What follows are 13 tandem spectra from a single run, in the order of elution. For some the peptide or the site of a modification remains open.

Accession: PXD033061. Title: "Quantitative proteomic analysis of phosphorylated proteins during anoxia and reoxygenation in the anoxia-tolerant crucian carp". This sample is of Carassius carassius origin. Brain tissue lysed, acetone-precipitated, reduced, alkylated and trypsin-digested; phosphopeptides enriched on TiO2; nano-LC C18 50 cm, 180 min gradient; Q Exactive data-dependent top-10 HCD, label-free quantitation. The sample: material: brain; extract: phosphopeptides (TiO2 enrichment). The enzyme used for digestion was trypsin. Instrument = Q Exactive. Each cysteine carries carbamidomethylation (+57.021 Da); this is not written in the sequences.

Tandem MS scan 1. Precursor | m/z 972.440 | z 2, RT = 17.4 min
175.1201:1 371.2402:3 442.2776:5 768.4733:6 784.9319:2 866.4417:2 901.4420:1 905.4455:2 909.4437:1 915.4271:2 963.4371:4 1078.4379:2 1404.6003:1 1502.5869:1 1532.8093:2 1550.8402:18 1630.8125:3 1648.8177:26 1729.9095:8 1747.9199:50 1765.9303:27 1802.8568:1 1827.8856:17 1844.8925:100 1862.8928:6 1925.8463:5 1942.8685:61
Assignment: GGT(+79.97)PSASTRNS(+79.97)PTKAPVR (about even); else GGT(+79.97)PSAS(+79.97)TRNSPTKAPVR (less likely); else GGT(+79.97)PS(+79.97)ASTRNSPTKAPVR (less likely); else GGT(+79.97)PSAST(+79.97)RNSPTKAPVR (less likely)
Protein: Dihydropyrimidinase-related protein 3 (LOC113063822, A0A6P6LZU9)
What each peak is, assuming the first: 175.12: y1; 371.24: y3; 442.28: y4; 768.47: y7; 915.43: y16++; 963.44: precursor-H2O++; 1078.44: b11-H3PO4; 1550.84: y15-H3PO4; 1630.81: y15-H2O; 1648.82: y15

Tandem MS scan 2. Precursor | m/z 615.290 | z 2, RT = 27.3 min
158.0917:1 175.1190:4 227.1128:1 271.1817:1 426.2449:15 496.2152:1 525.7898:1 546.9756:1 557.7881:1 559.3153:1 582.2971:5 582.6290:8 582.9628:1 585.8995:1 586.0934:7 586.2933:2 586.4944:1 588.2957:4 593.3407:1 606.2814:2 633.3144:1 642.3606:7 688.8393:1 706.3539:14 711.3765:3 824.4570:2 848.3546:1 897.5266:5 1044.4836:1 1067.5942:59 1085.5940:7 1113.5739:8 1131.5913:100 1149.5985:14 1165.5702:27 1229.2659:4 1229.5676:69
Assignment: SRLS(+79.97)PLSM(+15.99)SR (highly likely)
Residues whose order the peaks leave open: S1-S4, P5-L6, S7-S9
What each peak is: 158.09: y1-NH3; 175.12: y1; 227.11: b2-NH3; 426.24: b4-H3PO4; 496.22: y4; 606.28: precursor-H2O++; 642.36: y6-CH4SO; 706.35: y6; 1229.57: precursor

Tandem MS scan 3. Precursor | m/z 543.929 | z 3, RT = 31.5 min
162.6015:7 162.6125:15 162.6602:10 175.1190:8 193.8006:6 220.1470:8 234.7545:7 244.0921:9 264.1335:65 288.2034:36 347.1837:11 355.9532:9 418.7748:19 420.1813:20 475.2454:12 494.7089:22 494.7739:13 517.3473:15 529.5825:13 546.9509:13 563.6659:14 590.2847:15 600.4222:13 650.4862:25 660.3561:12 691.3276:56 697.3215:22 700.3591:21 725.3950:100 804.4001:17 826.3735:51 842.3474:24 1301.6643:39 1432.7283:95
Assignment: DDGRPGVEITDQAEK (highly likely)
Protein: Dihydropyrimidinase-related protein 1 (crmp1, A0A6P6JJL6) | Residues whose order the peaks leave open: G3-V7, Q12-K15
What each peak is: 475.25: y4; 590.28: y5; 691.33: y6; 697.32: b7; 700.36: y13++; 804.40: y7; 826.37: b8

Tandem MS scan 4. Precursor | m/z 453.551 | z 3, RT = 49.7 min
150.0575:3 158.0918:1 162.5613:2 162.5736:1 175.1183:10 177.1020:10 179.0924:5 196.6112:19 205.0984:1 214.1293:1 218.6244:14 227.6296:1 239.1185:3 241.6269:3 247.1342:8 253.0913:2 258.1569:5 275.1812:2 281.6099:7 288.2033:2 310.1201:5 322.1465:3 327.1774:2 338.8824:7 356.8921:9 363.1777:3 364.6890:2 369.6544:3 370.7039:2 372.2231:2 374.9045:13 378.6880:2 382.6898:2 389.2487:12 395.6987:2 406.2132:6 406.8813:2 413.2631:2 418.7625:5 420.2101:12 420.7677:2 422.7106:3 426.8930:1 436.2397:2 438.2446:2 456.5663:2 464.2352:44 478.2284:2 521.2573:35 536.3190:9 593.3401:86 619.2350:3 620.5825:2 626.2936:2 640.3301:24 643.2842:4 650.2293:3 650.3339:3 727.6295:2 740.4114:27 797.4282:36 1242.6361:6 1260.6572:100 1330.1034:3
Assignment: RTS(+79.97)HGFGFTLR (highly likely); else RT(+79.97)SHGFGFTLR (less likely)
Residues whose order the peaks leave open: R1-T2, S3-H4
What each peak is, assuming the first: 158.09: y1-NH3; 175.12: y1; 177.10: GF-CO internal; 205.10: GF internal; 258.16: b2; 281.61: b4++; 288.20: y2; 310.12: b5++; 327.18: b3-H3PO4; 363.18: b7-H3PO4++; 370.70: y6++; 372.22: y3-NH3; 389.25: y3; 464.24: b4-H3PO4; 521.26: b5-H3PO4; 536.32: y4; 593.34: y5; 619.24: b5; 740.41: y6; 797.43: y7

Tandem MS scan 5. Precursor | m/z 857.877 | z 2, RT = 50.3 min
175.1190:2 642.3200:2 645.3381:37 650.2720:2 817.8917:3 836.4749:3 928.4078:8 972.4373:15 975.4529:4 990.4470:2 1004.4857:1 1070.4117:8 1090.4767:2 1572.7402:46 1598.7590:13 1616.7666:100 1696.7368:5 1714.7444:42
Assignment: SRLTS(+79.97)DNTDPEIMR (about even); else S(+79.97)RLTSDNTDPEIMR (less likely); else SRLT(+79.97)SDNTDPEIMR (less likely)
Protein: Microtubule-associated protein (LOC113108378, A0A6P6Q501)
What each peak is, assuming the first: 175.12: y1; 642.32: b6-H3PO4; 645.34: y5; 972.44: b9-H3PO4; 975.45: y8; 1070.41: b9; 1090.48: y9; 1714.74: precursor

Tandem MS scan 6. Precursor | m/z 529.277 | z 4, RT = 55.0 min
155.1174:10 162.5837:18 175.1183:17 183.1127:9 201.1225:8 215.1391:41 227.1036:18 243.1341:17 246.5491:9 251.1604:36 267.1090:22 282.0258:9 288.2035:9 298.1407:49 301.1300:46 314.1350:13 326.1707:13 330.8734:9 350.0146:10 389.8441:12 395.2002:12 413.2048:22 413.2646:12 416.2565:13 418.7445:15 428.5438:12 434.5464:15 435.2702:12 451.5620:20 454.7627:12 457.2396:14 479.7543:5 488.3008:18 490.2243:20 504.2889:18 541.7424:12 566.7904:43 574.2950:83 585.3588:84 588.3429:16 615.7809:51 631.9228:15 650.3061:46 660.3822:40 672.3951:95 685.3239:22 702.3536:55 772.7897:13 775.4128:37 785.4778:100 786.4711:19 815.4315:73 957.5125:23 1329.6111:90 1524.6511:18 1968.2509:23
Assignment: HEKS(+79.97)PSKLNEVISPEVLK (more likely than not); else HEKSPS(+79.97)KLNEVISPEVLK (less likely)
Protein: F-box only protein 41 (fbxo41, A0A6P6Q5Z5)
What each peak is, assuming the first: 267.11: b2; 314.14: SPE internal; 326.17: PEV internal; 395.20: b3; 413.20: SPEV internal; 488.30: y4; 566.79: b10-H3PO4++; 585.36: y5; 615.78: b10++; 672.40: y6; 785.48: y7; 1329.61: b11

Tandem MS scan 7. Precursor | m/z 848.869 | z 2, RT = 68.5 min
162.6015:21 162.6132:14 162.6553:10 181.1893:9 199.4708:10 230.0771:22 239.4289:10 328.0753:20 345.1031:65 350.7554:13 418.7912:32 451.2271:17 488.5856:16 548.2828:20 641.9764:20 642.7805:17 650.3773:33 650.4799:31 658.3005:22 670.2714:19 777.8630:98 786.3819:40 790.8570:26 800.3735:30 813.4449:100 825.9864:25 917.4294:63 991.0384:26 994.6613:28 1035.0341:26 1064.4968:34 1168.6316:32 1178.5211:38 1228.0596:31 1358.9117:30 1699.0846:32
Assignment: TS(+79.97)IHNFMTHPEFR (more likely than not); else T(+79.97)SIHNFMTHPEFR (less likely)
What each peak is, assuming the first: 451.23: y3; 548.28: y4; 658.30: y10++; 786.38: y6; 917.43: y7; 1064.50: y8; 1178.52: y9

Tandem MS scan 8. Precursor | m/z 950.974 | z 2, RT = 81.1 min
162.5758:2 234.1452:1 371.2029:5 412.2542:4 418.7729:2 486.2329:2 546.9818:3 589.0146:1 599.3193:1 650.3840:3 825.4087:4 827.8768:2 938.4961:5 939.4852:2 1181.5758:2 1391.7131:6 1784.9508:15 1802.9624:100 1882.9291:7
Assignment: KTLS(+79.97)PLQDLPEIDHSK (more likely than not); else KT(+79.97)LSPLQDLPEIDHSK (less likely)
Protein: Microtubule-associated protein 1B-like (LOC113049537, A0A6P6K7B5)
What each peak is, assuming the first: 234.15: y2; 371.20: y3; 412.25: b4-H3PO4; 486.23: y4; 599.32: y5; 825.41: y7; 827.88: y14-NH3++; 938.50: y8; 1181.58: y10; 1391.71: y12

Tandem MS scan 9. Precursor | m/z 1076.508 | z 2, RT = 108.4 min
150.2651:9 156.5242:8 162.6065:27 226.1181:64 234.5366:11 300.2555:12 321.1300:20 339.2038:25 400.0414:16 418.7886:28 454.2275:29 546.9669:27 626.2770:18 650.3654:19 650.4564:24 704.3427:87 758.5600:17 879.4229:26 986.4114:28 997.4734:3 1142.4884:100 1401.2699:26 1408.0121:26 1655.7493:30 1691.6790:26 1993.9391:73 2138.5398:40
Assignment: SAPQIDGDLIGVTT(+79.97)PEETTK (more likely than not); else SAPQIDGDLIGVT(+79.97)TPEETTK (less likely)
What each peak is, assuming the first: 226.12: PQ internal; 339.20: PQI internal; 454.23: PQID internal; 626.28: PQIDGD internal; 704.34: y6; 879.42: b9-H2O; 986.41: y8; 997.47: y18++; 1142.49: y10; 1655.75: y15; 1993.94: y18

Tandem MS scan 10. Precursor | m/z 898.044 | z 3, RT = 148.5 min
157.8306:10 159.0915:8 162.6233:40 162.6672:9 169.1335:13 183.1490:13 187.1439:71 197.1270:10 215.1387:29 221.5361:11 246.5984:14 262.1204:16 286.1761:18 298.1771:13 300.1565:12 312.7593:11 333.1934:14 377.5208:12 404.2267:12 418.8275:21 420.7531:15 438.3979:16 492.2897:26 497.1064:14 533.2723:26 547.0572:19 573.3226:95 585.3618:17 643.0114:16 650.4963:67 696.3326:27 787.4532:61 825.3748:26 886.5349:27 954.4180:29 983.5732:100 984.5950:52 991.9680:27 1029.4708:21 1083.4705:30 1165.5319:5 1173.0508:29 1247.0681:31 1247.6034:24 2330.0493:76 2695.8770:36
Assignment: TLAALDALDT(+79.97)DGENEEEEYEAWK (highly likely)
Residues whose order the peaks leave open: T1-L2, A4-E15, W22-K23
What each peak is: 159.09: Imm-W; 187.14: a2; 197.13: b2-H2O; 215.14: b2; 286.18: b3; 300.16: ALD internal; 333.19: y2; 404.23: y3; 533.27: y4; 696.33: y5; 825.37: y6; 954.42: y7; 1083.47: y8

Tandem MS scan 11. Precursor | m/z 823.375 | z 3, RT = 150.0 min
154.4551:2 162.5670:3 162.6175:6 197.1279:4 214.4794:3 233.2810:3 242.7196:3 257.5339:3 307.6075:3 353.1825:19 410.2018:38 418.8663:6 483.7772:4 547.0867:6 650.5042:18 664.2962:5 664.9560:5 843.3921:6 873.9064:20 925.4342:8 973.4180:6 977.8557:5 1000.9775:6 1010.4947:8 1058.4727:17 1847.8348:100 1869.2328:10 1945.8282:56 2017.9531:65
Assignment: (-17.03)-QIQGLTCDLESLRGSNES(+79.97)LER (about even); else (-17.03)-QIQGLTCDLESLRGS(+79.97)NESLER (less likely); else (-17.03)-QIQGLTCDLES(+79.97)LRGSNESLER (less likely)
What each peak is, assuming the first: 197.13: a2; 353.18: b3; 410.20: b4; 664.30: y11++; 873.91: y15-H3PO4++; 973.42: y16++; 1058.47: y18++; 1847.83: y16-H3PO4; 1945.83: y16; 2017.95: y18-H3PO4

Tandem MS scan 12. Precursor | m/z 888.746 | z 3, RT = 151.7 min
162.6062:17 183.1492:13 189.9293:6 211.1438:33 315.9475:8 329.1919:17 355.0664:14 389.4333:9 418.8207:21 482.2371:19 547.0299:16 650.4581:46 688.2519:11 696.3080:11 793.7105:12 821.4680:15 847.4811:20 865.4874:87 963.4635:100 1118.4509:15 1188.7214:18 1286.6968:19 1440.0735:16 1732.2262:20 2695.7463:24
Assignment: (+42.01)-MDVKDQCAQMEPLLPAVVTS(+79.97)PGR (about even); else (+42.01)-MDVKDQCAQMEPLLPAVVT(+79.97)SPGR (less likely)
What each peak is, assuming the first: 183.15: PL-CO internal; 211.14: PL internal; 329.19: y3; 482.24: y9++; 696.31: y6; 865.49: y9-H3PO4; 963.46: y9; 1118.45: b9; 1188.72: y12-H3PO4; 1286.70: y12

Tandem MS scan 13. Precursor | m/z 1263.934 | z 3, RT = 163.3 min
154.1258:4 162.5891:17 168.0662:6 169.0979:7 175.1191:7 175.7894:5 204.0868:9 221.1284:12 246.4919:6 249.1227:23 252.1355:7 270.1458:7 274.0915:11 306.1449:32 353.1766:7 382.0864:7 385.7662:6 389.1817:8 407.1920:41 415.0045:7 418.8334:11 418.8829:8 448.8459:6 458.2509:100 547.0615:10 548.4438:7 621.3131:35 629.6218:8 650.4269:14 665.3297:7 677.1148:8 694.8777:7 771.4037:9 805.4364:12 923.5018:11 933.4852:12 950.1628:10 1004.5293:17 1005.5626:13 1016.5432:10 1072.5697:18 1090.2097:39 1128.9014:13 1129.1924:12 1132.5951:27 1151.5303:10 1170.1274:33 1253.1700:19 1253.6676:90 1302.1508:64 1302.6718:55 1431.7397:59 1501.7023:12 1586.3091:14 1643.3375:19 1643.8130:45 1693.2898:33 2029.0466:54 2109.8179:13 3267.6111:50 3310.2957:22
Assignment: SAFTPATLSGSS(+79.97)PS(+79.97)PVLGQGEKVEGLQAQALYPWR (less likely); else SAFTPAT(+79.97)LSGSSPS(+79.97)PVLGQGEKVEGLQAQALYPWR (less likely); else SAFTPATLS(+79.97)GSSPS(+79.97)PVLGQGEKVEGLQAQALYPWR (less likely); else SAFTPATLSGS(+79.97)SPS(+79.97)PVLGQGEKVEGLQAQALYPWR (less likely)
What each peak is, assuming the first: 169.10: PA internal; 175.12: y1; 221.13: FT-CO internal; 249.12: FT internal; 252.14: TPA-H2O internal; 270.15: TPA internal; 306.14: b3; 389.18: b4-H2O; 407.19: b4; 458.25: y3; 621.31: y4; 771.40: b8-H2O; 805.44: y6; 1004.53: y8; 1132.60: y9; 1170.13: y21++; 1253.17: y23-H3PO4++; 1302.15: y23++; 1431.74: y12